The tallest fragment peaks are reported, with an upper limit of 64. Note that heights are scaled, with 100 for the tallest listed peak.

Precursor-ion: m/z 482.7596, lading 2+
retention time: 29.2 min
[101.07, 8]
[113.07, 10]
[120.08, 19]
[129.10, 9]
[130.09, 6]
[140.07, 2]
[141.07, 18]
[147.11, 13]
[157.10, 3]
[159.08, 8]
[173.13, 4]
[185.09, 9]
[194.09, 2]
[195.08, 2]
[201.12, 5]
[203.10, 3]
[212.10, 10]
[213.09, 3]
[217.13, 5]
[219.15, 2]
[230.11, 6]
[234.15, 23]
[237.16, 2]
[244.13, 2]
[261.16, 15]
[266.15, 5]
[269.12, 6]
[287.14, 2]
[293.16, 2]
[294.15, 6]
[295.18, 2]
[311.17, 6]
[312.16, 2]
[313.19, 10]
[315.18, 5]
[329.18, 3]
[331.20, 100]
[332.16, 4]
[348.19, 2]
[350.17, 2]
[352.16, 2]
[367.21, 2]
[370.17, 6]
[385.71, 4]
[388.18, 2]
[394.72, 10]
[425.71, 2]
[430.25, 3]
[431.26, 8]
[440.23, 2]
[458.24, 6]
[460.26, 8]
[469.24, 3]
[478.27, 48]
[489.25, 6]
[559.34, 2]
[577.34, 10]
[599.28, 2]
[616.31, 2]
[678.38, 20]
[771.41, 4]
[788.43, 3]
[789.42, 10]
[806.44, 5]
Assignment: GTQTVFPSK
Match probability: 99%
Runners-up: nothing close
Calculated monoisotopic mass: 963.5025 Da
Precursor mass error: +2.2 ppm
Explained intensity: 76%
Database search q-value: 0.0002
Organism: Homo sapiens
Labelled peaks: 120.08 -> F immonium; 129.10 -> y1-H2O; 130.09 -> y1-NH3; 141.07 -> b2-H2O; 147.11 -> y1; 157.10 -> int. PS-CO; 159.08 -> b2; 173.13 -> int. TV-CO; 185.09 -> int. PS; 201.12 -> int. TV; 212.10 -> int. TQ-H2O; 230.11 -> int. TQ; 234.15 -> y2; 269.12 -> b3-H2O; 287.14 -> b3; 311.17 -> int. QTV-H2O; 313.19 -> y3-H2O; 329.18 -> int. QTV; 331.20 -> y3; 332.16 -> int. FPS; 348.19 -> int. TVF; 370.17 -> b4-H2O; 388.18 -> b4; 394.72 -> y7-H2O++; 460.26 -> y4-H2O; 469.24 -> b5-H2O; 478.27 -> y4; 577.34 -> y5; 616.31 -> b6-H2O; 678.38 -> y6; 788.43 -> y7-H2O; 789.42 -> y7-NH3; 806.44 -> y7

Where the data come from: The sample originates from Homo sapiens. Peptides analyzed as is, no protease digest. MS/MS acquired on Orbitrap Fusion.